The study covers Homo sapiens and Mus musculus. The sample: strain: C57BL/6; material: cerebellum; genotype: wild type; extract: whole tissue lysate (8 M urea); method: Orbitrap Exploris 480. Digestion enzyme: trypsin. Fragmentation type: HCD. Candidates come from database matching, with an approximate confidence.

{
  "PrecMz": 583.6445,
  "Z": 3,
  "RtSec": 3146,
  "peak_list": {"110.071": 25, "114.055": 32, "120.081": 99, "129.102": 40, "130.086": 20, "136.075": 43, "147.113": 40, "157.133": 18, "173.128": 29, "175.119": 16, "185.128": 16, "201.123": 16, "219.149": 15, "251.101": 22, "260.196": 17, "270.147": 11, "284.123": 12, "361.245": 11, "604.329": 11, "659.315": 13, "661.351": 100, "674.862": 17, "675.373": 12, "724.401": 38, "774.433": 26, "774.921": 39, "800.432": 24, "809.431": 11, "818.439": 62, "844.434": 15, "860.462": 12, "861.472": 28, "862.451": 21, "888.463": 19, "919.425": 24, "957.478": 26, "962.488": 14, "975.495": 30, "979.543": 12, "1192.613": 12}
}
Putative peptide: (+42.01)-ASTVRPSFSLGNETLK [secure, 99%]
Molecular formula: C76H125N21O26; Explained intensity: 74%; Species: Mus musculus; Precursor neutral mass: 1747.912 Da; Order not fixed by the main ion series: P6-F8, N12-E13
Labelled peaks:
147.113 → y1+
260.196 → y2+
361.245 → y3+
604.329 → y5+
661.351 → y6+
774.433 → y7+
861.472 → y8+
1192.613 → y11+
674.862 → y12++
724.401 → y13++
774.921 → y14++
818.439 → y15++
114.055 → b1+
888.463 → b8+
975.495 → b9+
129.102 → y1-H2O+
130.086 → y1-NH3+
844.434 → y8-NH3+
809.431 → y15-H2O++
284.123 → b3-H2O+
270.147 → b5-H2O++
957.478 → b9-H2O+
860.462 → a8+
173.128 → int. TV-CO
201.123 → int. TV
120.081 → immonium F